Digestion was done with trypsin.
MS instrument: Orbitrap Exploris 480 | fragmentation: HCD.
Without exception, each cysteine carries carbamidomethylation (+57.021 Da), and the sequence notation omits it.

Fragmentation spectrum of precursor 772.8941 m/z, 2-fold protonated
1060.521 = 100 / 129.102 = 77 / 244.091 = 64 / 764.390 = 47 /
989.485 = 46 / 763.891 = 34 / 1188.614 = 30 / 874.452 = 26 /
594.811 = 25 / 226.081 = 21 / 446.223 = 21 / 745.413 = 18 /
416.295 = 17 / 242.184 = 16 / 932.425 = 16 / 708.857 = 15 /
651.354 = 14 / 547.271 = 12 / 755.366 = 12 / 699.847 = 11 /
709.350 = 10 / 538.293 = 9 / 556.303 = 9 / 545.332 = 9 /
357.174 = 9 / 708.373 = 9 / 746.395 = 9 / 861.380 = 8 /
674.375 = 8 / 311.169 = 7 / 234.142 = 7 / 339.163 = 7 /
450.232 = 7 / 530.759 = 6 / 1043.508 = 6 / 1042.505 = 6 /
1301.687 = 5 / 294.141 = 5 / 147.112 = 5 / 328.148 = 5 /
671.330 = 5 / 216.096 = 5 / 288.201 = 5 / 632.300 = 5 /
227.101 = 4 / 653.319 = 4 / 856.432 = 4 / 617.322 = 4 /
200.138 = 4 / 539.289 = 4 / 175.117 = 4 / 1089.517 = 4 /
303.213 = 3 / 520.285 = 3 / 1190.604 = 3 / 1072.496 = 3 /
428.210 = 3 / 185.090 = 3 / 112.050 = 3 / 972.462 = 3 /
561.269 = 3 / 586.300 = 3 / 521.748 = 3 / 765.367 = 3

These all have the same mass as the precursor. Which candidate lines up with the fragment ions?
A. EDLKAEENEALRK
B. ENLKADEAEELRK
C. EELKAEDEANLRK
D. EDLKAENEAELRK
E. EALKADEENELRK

Candidate B. Count the b and y ions that match: 5 for A, 20 for B, 5 for C, 7 for D and 6 for E.

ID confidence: near certain, 99%
Interpreted peaks: y1-H2O 129.10, y1 147.11, internal KA 200.14, a2 216.10, b2-H2O 226.08, internal LK 242.18, b2 244.09, y2 303.21, b3-H2O 339.16, b3 357.17, y3 416.30, y9²⁺ 530.76, b5-H2O 538.29, y4 545.33, b5 556.30, y10-NH3²⁺ 586.30, y10²⁺ 594.81, y11²⁺ 651.35, b6-H2O 653.32, b6 671.33, y5 674.38, b12²⁺ 699.85, y12²⁺ 708.37, y6 745.41, prec-H2O²⁺ 763.89, prec-NH3²⁺ 764.39, y7 874.45, y8-NH3 972.46, y8 989.49, y9-H2O 1042.51, y9-NH3 1043.51, y9 1060.52, y10 1188.61, y11 1301.69